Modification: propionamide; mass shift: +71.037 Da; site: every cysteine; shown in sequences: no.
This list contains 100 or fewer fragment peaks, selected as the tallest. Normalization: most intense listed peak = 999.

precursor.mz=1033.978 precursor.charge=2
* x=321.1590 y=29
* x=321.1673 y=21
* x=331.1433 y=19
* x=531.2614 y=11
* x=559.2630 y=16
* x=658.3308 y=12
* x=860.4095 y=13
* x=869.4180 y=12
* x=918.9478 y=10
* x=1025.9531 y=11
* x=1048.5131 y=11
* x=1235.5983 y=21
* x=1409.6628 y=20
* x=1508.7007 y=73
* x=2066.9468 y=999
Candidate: GCVLDVCMGGGDRDILCK
ID confidence: 90%
Not ruled out: none
Modified residues: only the fixed ones | Bond coverage: 5 of 17 | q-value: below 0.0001 | Organism: Homo sapiens
Labelled peaks:
ion	m/z
y2	321.1590
b3	331.1433
a5	531.2614
b5	559.2630
b6	658.3308
y15-NH3++	860.4095
y11	1235.5983
y13	1508.7007
p	2066.9468

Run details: The sample was sourced from Homo sapiens. Conditions of this sample: material: cerebral cortex; clinical group: Alzheimer disease; extract: sarkosyl-insoluble fraction. For digestion, trypsin was used. Spectra from timsTOF Pro.